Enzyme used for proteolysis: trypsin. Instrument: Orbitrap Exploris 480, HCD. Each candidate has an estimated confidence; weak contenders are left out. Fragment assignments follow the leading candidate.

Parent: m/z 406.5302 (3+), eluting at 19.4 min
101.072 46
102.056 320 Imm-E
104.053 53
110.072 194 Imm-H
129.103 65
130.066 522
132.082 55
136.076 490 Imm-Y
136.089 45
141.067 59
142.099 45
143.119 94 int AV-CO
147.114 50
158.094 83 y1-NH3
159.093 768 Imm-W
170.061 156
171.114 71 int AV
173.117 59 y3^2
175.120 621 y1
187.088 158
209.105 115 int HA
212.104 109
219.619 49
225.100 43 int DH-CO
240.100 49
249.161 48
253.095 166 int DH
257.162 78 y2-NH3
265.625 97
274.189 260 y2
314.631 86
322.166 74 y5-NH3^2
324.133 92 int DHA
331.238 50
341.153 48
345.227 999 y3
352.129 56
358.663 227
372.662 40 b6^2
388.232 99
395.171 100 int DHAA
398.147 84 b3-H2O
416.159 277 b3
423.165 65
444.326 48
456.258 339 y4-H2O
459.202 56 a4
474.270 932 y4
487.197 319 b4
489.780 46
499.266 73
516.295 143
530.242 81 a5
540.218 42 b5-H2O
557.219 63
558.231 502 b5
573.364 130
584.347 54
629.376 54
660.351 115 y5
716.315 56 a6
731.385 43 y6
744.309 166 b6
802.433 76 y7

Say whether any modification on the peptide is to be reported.
No, none to report.

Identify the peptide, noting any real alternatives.
YDHAAWEAVR (99%)

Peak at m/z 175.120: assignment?
m/z 175.120 is labelled y1, which refers to the last residue (R), charge 1+.

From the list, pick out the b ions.
b3, b4, b5 and b6.

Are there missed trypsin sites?
No site was missed.